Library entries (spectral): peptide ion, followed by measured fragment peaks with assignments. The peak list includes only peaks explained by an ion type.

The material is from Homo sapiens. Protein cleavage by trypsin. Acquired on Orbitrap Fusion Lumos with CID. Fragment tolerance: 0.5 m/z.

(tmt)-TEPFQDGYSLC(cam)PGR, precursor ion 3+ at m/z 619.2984
| 329.15 | 522 | "y3"
| 416.76 | 88 | "b5^2"
| 460.23 | 113 | "b2"
| 489.26 | 843 | "y4"
| 490.19 | 84 | "y4 isotope"
| 502.67 | 192 | "b7^2"
| 512.81 | 74 | "y9^2"
| 557.32 | 61 | "b3"
| 576.70 | 63 | "y10^2"
| 584.35 | 585 | "b8^2 or y5-H2O"
| 602.30 | 313 | "y5"
| 603.37 | 92 | "y5 isotope"
| 627.82 | 136 | "b9^2"
| 675.34 | 1000 | "b10-H2O^2"
| 684.21 | 265 | "b10^2"
| 689.36 | 560 | "y6"
| 704.41 | 203 | "b4"
| 764.40 | 395 | "b11^2"
| 832.42 | 177 | "b5"
| 852.47 | 69 | "y7"
| 909.42 | 64 | "y8"
| 947.40 | 60 | "b6"
| 1004.53 | 243 | "b7"
| 1024.50 | 101 | "y9"
| 1167.49 | 104 | "b8"
| 1236.61 | 64 | "b9-H2O"
Reliability: secure, 99%

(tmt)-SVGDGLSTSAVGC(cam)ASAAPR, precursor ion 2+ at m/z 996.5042
| 416.27 | 89 | "b2"
| 473.26 | 75 | "b3"
| 588.36 | 1000 | "b4"
| 589.30 | 428 | "b4 isotope"
| 645.31 | 107 | "b5"
| 730.41 | 77 | "a6"
| 758.39 | 185 | "b6"
| 759.42 | 116 | "b6 isotope"
| 789.32 | 253 | "y8"
| 790.36 | 151 | "y8 isotope"
| 845.53 | 68 | "b7"
| 888.50 | 95 | "y9"
| 959.42 | 75 | "y10"
| 1046.52 | 82 | "y11"
| 1104.58 | 69 | "b10"
| 1147.48 | 95 | "y12"
| 1203.61 | 140 | "b11"
| 1234.58 | 195 | "y13"
| 1404.71 | 526 | "y15"
Reliability: secure, 99%

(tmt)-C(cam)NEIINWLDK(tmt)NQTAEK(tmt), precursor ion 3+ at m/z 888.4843
| 376.27 | 192 | "y1"
| 505.40 | 175 | "y2"
| 633.23 | 254 | "b3"
| 639.00 | 1000 | "y7^2"
| 746.19 | 190 | "b4"
| 845.85 | 199 | "y10^2"
| 859.59 | 168 | "b5"
| 929.99 | 185 | "b11^2"
| 959.58 | 277 | "y12^2"
| 973.38 | 221 | "b6"
| 1144.53 | 283 | "b15^2"
| 1387.66 | 416 | "b9"
Reliability: secure, 99%

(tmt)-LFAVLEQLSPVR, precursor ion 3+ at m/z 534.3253
| 371.23 | 284 | "y3"
| 387.26 | 166 | "b5^2"
| 414.75 | 82 | "y7^2"
| 451.82 | 395 | "b6^2"
| 458.22 | 715 | "y4"
| 459.29 | 56 | "y4 isotope"
| 471.30 | 53 | "y8^2"
| 490.36 | 58 | "b2"
| 516.07 | 650 | "b7^2"
| 528.30 | 126 | "precursor-H2O^3"
| 571.42 | 223 | "y5"
| 572.47 | 1000 | "b8^2"
| 615.96 | 470 | "b9^2"
| 660.42 | 225 | "b4"
| 699.50 | 98 | "y6"
| 714.00 | 73 | "b11^2"
| 773.49 | 157 | "b5"
| 902.55 | 60 | "b6"
| 1030.56 | 74 | "b7"
Reliability: secure, 99%